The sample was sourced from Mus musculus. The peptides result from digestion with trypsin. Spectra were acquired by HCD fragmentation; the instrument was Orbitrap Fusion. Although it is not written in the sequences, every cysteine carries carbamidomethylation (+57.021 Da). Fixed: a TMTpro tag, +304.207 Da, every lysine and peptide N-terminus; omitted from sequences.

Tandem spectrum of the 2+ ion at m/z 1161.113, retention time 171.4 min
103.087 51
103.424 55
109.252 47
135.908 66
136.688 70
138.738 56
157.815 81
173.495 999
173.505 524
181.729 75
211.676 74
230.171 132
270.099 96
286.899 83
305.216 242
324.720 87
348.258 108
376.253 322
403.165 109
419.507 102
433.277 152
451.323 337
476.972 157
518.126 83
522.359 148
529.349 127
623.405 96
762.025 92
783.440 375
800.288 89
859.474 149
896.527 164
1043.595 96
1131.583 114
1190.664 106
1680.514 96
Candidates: {"AGPNTNGSQFFICTAK": "secure, 99%"}
Monoisotopic mass: 2320.2131 Da | Explained intensity: 42% | Bond coverage: 10 of 15 | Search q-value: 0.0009 | Source protein: Peptidyl-prolyl cis-trans isomerase A (Ppia, P17742) | Residues: 103-118 | Species: Mus musculus | Neutral mass: 2320.211 Da | Order not fixed by the main ion series: P3-N6, G7-Q9
Explained peaks: {"783.440": "y4", "451.323": "y1", "376.253": "b1", "305.216": "tag ion", "896.527": "y5", "433.277": "b2", "859.474": "b6", "522.359": "y2", "1131.583": "b9", "348.258": "a1", "1190.664": "y7", "623.405": "y3", "1043.595": "y6"}